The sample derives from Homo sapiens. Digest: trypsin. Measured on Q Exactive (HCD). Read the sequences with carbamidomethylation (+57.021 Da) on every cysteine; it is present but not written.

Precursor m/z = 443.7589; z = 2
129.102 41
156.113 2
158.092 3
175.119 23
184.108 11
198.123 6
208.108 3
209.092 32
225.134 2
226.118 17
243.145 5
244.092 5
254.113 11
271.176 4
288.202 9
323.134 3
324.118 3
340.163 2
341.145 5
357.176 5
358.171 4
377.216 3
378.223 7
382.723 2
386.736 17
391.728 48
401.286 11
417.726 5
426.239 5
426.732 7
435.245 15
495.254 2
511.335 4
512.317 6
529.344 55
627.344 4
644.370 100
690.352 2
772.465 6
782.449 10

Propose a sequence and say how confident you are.
NKDQLIR [0.99]

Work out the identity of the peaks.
{"y1": 175.12, "y2": 288.20, "y3": 401.29, "y4": 529.34, "y5": 644.37, "y6": 772.47, "y6++": 386.74, "b2": 243.15, "b3": 358.17, "y1-NH3": 158.09, "y2-NH3": 271.18, "y4-H2O": 511.34, "y4-NH3": 512.32, "y5-NH3": 627.34, "y6-NH3++": 378.22, "b2-H2O": 225.13, "b2-NH3": 226.12, "b3-H2O": 340.16, "b3-NH3": 341.15, "parent-NH3++": 435.25, "int. DQ": 244.09, "int. DQL": 357.18}